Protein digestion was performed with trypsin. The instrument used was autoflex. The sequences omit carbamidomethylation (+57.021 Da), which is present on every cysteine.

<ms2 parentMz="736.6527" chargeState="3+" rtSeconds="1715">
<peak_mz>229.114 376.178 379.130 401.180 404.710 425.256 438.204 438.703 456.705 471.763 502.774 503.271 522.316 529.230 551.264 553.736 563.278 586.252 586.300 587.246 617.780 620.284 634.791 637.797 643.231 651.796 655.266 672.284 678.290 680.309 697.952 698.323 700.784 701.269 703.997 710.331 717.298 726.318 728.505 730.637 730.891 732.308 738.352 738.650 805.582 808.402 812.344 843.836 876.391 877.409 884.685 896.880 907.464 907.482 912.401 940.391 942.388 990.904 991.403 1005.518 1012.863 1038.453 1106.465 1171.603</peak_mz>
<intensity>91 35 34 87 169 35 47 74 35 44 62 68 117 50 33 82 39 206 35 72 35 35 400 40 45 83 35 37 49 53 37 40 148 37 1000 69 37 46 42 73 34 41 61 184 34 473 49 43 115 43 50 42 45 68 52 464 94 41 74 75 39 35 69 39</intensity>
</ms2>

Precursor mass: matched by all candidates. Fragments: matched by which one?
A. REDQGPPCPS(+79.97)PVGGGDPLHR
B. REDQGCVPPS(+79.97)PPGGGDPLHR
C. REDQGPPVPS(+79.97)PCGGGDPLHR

A
Compare the matched b and y ions: 13 for A, 9 for B and 9 for C.

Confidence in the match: very strong
Assignments:
| m/z | ion |
|---|---|
| 401.180 | b3 |
| 404.710 | y8^2+ |
| 425.256 | y3 |
| 502.774 | y10^2+ |
| 503.271 | y10^2+ iso1 |
| 522.316 | y4 |
| 529.230 | b4 |
| 553.736 | b10-98^2+ |
| 586.252 | b5 |
| 634.791 | y12^2+ |
| 651.796 | b12-98^2+ |
| 680.309 | b13-98^2+ |
| 700.784 | b12^2+ |
| 703.997 | p-98^3+ |
| 808.402 | y8 |
| 843.836 | b16^2+ |
| 907.482 | y9 |
| 912.401 | a8 |
| 940.391 | b8 |
| 1106.465 | b10-98 |